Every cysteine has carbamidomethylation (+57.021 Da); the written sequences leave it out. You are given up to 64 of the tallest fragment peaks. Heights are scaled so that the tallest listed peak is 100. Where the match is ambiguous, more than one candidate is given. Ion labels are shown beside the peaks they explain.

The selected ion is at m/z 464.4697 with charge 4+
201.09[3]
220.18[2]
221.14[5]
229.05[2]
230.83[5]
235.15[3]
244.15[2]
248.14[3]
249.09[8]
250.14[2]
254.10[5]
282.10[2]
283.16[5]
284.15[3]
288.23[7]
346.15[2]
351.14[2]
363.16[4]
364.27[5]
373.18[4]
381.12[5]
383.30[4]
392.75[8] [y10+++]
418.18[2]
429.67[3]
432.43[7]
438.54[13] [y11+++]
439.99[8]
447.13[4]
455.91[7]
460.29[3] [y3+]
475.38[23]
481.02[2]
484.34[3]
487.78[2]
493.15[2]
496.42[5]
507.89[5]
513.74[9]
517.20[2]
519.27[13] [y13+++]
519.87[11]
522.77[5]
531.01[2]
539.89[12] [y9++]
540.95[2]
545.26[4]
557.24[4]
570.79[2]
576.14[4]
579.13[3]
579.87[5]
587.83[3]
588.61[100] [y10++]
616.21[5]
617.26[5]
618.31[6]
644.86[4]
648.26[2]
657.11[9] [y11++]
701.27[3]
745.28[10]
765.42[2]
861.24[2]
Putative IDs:
#1 EGLDQHPSISSEDRER (confidence 99%)
Modifications: none
Matched intensity: 39%
Bonds covered: 5 of 15
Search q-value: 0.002
Protein: ATP-dependent protease PrkA (prkA, P39134)
Species: Bacillus subtilis
Residues whose order the peaks leave open: E1-L3, D4-Q5, S8-D13, R14-R16

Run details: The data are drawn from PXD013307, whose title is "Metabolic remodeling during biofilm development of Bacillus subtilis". Taxon: Bacillus subtilis subsp. subtilis NCIB 3610 = ATCC 6051 = DSM 10. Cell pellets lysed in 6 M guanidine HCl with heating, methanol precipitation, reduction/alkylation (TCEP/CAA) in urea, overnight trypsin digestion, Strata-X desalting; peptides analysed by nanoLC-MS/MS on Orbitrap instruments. Recorded for this sample: strain: NCIB 3610; material: pellicle biofilm cells; time: 28 h. The digesting enzyme was trypsin. The peptide ions were fragmented by HCD. MS2 resolution: low (0.5 m/z tolerance).